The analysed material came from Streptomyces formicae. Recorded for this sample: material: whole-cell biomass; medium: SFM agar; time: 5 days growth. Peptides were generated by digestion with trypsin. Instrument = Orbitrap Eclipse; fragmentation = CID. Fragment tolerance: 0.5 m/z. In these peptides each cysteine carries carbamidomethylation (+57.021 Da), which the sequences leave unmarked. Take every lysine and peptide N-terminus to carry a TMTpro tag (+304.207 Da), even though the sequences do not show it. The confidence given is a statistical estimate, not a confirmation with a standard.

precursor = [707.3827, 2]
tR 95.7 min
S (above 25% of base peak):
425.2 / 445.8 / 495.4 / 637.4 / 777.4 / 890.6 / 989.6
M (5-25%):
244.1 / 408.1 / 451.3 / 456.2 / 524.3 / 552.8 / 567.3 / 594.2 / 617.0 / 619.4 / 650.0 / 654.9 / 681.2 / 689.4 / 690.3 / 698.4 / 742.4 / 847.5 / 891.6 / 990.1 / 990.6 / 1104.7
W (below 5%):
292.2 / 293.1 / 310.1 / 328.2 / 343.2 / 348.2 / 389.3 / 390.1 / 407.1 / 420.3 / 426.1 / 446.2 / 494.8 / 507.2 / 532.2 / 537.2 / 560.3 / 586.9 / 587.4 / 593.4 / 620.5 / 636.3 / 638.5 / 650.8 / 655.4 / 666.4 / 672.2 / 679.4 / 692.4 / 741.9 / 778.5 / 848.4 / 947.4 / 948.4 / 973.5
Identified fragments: 292.2 y2-H2O | 293.1 y2-NH3 | 310.1 y2 | 407.1 y3-H2O | 408.1 y3-NH3 | 420.3 b1 | 425.2 y3 | 426.1 y3 iso1 | 507.2 y4-NH3 | 524.3 y4 | 567.3 b2 | 619.4 y5-H2O | 620.5 y5-H2O iso1 | 636.3 a3 | 637.4 y5 | 638.5 y5 iso1 | 698.4 precursor-H2O(2+) | 777.4 b4 | 778.5 b4 iso1 | 847.5 y7 | 848.4 y7 iso1 | 890.6 b5 | 891.6 b5 iso1 | 989.6 b6 | 1104.7 b7
Rank 1: DFPILVDQY
Certainty: 0.99
Chemical formula: C61[13C]7H101N11[15N]2O19; Monoisotopic mass: 1412.7512 Da; Error: -0.3 ppm; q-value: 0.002; Species: Streptomyces formicae; Specificity: one end was not made by the enzyme; Order not shown by the fragments: P3-I4, Q8-Y9